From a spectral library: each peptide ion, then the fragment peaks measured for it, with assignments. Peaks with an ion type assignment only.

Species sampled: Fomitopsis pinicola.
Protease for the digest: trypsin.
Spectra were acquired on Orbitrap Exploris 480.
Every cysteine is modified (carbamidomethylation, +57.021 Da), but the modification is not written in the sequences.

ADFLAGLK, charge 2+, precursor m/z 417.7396
120.081 999 Imm-F
129.102 28 y1-H2O
147.113 40 y1
159.077 35 a2
187.071 34 b2
317.220 30 y3
388.256 62 y4
501.342 46 y5
648.410 58 y6
763.445 24 y7
Reliability: 0.99

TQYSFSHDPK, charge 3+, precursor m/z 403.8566
120.081 999 Imm-F
129.102 318 y1-H2O
130.086 138 y1-NH3
136.076 287 Imm-Y
147.113 296 y1
226.156 141 y2-H2O
230.115 202 b2
244.166 819 y2
340.125 232 int SHD
487.194 123 int FSHD
583.289 44 y5
730.344 53 y6
817.388 59 y7
Reliability: 0.99

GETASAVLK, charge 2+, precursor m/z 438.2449
129.102 759 y1-H2O
130.086 219 y1-NH3
147.113 556 y1
159.076 999 a2
187.071 726 b2
242.187 85 y2-H2O
258.145 197 int SAV
260.197 417 y2
270.110 105 b3-H2O
329.181 132 int ASAV
331.162 164 int TASA
336.208 84 y7-H2O²⁺
359.267 128 y3
429.241 94 prec-H2O²⁺
430.301 92 y4
517.333 507 y5
588.369 306 y6
689.422 682 y7
Reliability: 0.99

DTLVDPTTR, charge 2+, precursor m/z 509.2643
175.119 133 y1
189.088 191 a2
199.072 167 b2-H2O
217.082 284 b2
312.157 252 b3-H2O
330.167 81 b3
474.266 999 y4
589.294 233 y5
688.362 292 y6
801.449 118 y7
Reliability: 0.99